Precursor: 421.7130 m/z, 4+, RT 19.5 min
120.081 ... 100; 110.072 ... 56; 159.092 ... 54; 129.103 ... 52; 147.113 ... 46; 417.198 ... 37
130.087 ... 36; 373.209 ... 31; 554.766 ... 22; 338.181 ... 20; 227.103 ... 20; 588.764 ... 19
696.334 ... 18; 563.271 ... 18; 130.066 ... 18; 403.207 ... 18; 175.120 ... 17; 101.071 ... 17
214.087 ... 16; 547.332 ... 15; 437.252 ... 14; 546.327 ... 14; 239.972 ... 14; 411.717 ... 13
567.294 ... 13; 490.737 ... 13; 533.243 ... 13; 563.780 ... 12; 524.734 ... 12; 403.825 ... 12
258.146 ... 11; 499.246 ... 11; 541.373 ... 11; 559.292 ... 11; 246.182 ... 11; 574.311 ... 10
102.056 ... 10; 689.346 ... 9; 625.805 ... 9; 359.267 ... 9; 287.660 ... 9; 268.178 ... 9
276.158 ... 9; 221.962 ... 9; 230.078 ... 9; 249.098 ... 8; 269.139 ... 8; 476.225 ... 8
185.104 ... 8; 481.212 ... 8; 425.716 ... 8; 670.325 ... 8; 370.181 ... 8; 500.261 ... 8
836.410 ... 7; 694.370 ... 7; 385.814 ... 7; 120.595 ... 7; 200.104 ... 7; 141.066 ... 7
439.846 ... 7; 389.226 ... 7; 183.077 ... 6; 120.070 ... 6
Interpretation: KRPSDEHFQWPEK
Conf.: 99%
PTMs: none | Explained intensity: 60% | Cleavages seen: 6 of 12 | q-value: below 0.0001 | Protein match: Protein FMP25, mitochondrial (FMP25, Q08023) | Precursor neutral mass: 1682.823 Da
Matched peaks: 101.071 = imm. Q, 102.056 = imm. E, 110.072 = imm. H, 120.081 = imm. F, 129.103 = y1-H2O, 130.066 = y2-NH3(2+), 130.087 = y1-NH3, 147.113 = y1, 159.092 = imm. W, 227.103 = int PE, 258.146 = y2-H2O, 268.178 = b2-NH3, 276.158 = y2, 373.209 = y3, 417.198 = b7-NH3(2+), 425.716 = b7(2+), 490.737 = b8-NH3(2+), 499.246 = b8(2+), 554.766 = b9-NH3(2+), 559.292 = y4, 563.271 = b9(2+), 567.294 = b5-NH3, 670.325 = y5-NH3, 696.334 = b6-NH3

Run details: Sample species: Saccharomyces cerevisiae. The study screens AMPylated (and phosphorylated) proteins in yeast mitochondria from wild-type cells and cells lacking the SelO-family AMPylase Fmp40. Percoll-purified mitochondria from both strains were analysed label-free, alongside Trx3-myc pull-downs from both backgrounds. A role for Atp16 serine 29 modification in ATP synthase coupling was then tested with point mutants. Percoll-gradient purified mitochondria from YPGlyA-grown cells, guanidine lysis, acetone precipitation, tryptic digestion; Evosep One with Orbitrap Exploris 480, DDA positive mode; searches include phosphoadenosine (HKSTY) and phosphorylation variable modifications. Experimental condition: material: mitochondria; genotype: wild type; method: Orbitrap Exploris 480, DDA positive mode. Digested with trypsin. Acquired with HCD fragmentation.